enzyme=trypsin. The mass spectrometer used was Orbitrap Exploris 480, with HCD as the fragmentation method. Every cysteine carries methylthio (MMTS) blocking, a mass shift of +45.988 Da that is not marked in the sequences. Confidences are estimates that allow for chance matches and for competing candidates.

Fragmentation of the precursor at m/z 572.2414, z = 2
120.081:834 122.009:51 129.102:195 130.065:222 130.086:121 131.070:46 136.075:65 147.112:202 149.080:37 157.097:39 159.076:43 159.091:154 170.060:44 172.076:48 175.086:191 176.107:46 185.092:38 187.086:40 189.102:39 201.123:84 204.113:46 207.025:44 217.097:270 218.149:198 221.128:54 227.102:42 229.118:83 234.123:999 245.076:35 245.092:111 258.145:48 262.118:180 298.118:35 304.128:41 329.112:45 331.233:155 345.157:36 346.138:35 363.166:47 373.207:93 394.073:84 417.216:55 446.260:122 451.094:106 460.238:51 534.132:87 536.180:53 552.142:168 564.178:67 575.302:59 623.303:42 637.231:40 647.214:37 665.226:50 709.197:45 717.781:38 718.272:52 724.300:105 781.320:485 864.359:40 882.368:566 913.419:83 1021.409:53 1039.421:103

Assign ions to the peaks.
[(147.112, "y1"), (218.149, "y2"), (331.233, "y3"), (446.260, "y4"), (575.302, "y5"), (724.300, "y6"), (781.320, "y7"), (882.368, "y8"), (262.118, "b2"), (363.166, "b3"), (129.102, "y1-H2O"), (130.086, "y1-NH3"), (201.123, "y2-NH3"), (864.359, "y8-H2O"), (245.092, "b2-NH3"), (345.157, "b3-H2O"), (346.138, "b3-NH3"), (234.123, "a2"), (159.076, "int. TG"), (207.025, "int. GC"), (229.118, "int. DL"), (245.076, "int. ED"), (394.073, "int. CED"), (451.094, "int. GCED"), (120.081, "imm F")]

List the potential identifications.
NFTGCEDLAK
Est. probability: 0.99
Not ruled out: none